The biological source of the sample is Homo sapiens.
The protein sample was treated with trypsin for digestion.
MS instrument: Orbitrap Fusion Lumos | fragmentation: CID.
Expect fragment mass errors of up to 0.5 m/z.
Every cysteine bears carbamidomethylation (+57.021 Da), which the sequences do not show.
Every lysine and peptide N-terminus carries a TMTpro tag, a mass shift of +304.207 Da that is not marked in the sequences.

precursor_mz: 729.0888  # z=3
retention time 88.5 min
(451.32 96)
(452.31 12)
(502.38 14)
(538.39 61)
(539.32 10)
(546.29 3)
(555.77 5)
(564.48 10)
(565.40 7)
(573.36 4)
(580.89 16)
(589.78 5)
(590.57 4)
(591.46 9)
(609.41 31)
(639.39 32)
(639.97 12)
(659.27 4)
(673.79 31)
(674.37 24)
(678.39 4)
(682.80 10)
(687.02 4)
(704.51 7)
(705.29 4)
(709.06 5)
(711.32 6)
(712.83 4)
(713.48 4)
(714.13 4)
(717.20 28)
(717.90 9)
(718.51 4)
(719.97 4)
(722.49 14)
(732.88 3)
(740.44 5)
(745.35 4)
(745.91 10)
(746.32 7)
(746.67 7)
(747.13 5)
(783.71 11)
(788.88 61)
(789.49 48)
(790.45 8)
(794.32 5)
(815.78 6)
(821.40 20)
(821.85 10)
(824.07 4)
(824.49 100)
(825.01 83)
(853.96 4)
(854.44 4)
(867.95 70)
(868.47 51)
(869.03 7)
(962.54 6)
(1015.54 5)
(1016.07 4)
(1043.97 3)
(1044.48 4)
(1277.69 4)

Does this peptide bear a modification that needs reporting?
No reportable modification.

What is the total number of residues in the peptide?
15 residues.

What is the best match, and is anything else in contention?
LQSSLESEVSVLASK (confident)

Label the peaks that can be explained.
824.49 is b13^2+ | 451.32 is y1 | 867.95 is b14^2+ | 788.88 is b12^2+ | 538.39 is y2 | 639.39 is b9^2+ | 609.41 is y3 | 673.79 is b10-H2O^2+ | 580.89 is b8-H2O^2+ | 722.49 is y4 | 452.31 is y1 isotope | 539.32 is y2 isotope | 682.80 is b10^2+ | 591.46 is y3-H2O | 704.51 is y4-H2O | 962.54 is b6 | 1277.69 is b9 | 546.29 is b2

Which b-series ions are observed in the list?
b2, b6, b9, b10, b12, b13 and b14.

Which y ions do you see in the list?
y1, y2, y3 and y4.

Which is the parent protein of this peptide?
Ankycorbin (RAI14, Q9P0K7), residues 792 to 806.

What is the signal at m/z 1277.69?
m/z 1277.69 is due to b9, that is, the first 9 residues (LQSSLESEV), charge 1+.